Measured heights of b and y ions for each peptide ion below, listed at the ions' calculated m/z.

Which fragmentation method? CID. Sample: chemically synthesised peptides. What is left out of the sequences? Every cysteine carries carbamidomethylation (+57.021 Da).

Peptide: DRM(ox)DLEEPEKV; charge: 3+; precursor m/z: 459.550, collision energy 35
136.571 → 2 = b2++
188.116 → 19 = y3++
210.089 → 31 = b3++
236.642 → 4033 = y4++
246.181 → 875 = y2+
267.602 → 203 = b4++
272.135 → 167 = b2+
301.163 → 1174 = y5++
324.145 → 2697 = b5++
365.685 → 1243 = y6++
375.224 → 1410 = y3+
388.666 → 6196 = b6++
419.171 → 329 = b3+
422.227 → 464 = y7++
453.187 → 430 = b7++
472.277 → 9999 = y4+
479.740 → 71 = y8++
501.713 → 169 = b8++
534.198 → 1677 = b4+
553.258 → 115 = y9++
566.235 → 1044 = b9++
601.319 → 4538 = y5+
630.282 → 5082 = b10++
631.308 → 1605 = y10++
647.282 → 3059 = b5+
730.362 → 2424 = y6+
776.324 → 2481 = b6+
843.446 → 26 = y7+
905.367 → 1553 = b7+
958.473 → 4 = y8+
1002.420 → 11 = b8+
1105.508 → 2 = y9+
1131.462 → 128 = b9+

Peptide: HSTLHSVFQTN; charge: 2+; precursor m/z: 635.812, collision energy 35
225.098 → 665 = b2+
234.108 → 1470 = y2+
288.648 → 30 = b5++
326.146 → 458 = b3+
332.164 → 201 = b6++
362.167 → 837 = y3+
381.698 → 336 = b7++
439.230 → 875 = b4+
455.233 → 1019 = b8++
473.243 → 59 = y8++
509.235 → 2566 = y4+
519.262 → 8774 = b9++
523.767 → 193 = y9++
567.283 → 148 = y10++
569.786 → 9999 = b10++
576.289 → 3271 = b5+
608.304 → 1681 = y5+
663.321 → 907 = b6+
695.336 → 923 = y6+
762.389 → 5185 = b7+
832.395 → 1036 = y7+
909.458 → 3625 = b8+
945.479 → 261 = y8+
1037.516 → 3877 = b9+
1046.526 → 715 = y9+
1133.559 → 772 = y10+
1138.564 → 238 = b10+

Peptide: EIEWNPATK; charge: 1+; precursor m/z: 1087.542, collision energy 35
319.198 → 124 = y3+
372.177 → 251 = b3+
416.250 → 9999 = y4+
530.293 → 2580 = y5+
558.256 → 294 = b4+
672.299 → 1158 = b5+
716.373 → 4907 = y6+
769.352 → 320 = b6+
840.389 → 594 = b7+
845.415 → 2032 = y7+
941.436 → 1361 = b8+
958.499 → 1229 = y8+

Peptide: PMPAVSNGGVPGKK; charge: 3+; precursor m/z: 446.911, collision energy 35
138.108 → 11 = y2++
147.113 → 85 = y1+
215.145 → 120 = y4++
229.101 → 970 = b2+
264.679 → 29 = y5++
275.208 → 56 = y2+
293.190 → 31 = y6++
321.700 → 54 = y7++
332.229 → 48 = y3+
378.722 → 151 = y8++
397.190 → 246 = b4+
422.238 → 393 = y9++
429.282 → 1406 = y4+
471.772 → 133 = y10++
496.259 → 333 = b5+
507.291 → 143 = y11++
528.350 → 98 = y5+
555.817 → 9999 = y12++
583.291 → 134 = b6+
585.372 → 131 = y6+
596.811 → 93 = b13++
621.337 → 302 = y13++
642.393 → 155 = y7+
697.334 → 13 = b7+
754.355 → 9 = b8+
756.436 → 31 = y8+
811.377 → 214 = b9+
843.468 → 31 = y9+
910.445 → 53 = b10+
942.537 → 23 = y10+
1007.498 → 6 = b11+
1013.574 → 3 = y11+